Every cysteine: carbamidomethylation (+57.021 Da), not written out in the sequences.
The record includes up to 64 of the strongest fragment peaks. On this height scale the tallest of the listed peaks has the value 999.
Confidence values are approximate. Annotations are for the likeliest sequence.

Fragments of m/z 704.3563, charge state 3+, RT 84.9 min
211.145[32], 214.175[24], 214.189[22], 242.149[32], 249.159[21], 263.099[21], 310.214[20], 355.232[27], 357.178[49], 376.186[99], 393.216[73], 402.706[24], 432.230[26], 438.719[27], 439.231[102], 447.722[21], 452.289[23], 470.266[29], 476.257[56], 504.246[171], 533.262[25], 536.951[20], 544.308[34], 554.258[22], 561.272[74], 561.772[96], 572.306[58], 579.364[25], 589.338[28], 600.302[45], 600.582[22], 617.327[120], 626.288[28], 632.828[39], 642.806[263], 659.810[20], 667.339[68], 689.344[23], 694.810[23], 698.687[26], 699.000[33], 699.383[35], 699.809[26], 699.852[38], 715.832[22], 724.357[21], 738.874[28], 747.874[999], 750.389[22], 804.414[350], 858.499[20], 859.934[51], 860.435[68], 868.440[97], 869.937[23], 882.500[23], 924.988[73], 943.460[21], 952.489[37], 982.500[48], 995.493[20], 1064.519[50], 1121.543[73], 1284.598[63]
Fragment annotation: int(LP) = 211.145 | int(LQ) = 242.149 | b2 = 263.099 | int(LQL) = 355.232 | int(DLQ) = 357.178 | b3 = 376.186 | y6(2+) = 402.706 | y3 = 439.231 | int(LQLP) = 452.289 | b4 = 504.246 | y4 = 554.258 | y9(2+) = 561.272 | y9(2+) iso1 = 561.772 | a5 = 589.338 | b5-17 = 600.302 | b5 = 617.327 | y10(2+) = 642.806 | y5 = 667.339 | parent-17(3+) = 698.687 | y12-18(2+) = 738.874 | y12(2+) = 747.874 | y6 = 804.414 | y14-17(2+) = 859.934 | y14-17(2+) iso1 = 860.435 | y14(2+) = 868.440 | y15(2+) = 924.988 | y16(2+) = 982.500 | y8 = 1064.519 | y9 = 1121.543 | y10 = 1284.598
Rank 1: FDLQLPLYGPYHIDYTR, probability 0.99
Formula: C101H143N23O27; Mass error: -2.5 ppm; Cleavages seen: 12 of 16

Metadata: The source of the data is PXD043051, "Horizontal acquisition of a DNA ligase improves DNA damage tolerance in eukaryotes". This one is from Adineta vaga. Experimental condition: material: whole animal soluble protein extract. The peptides come from proteins digested with trypsin. Acquisition was done on timsTOF Pro.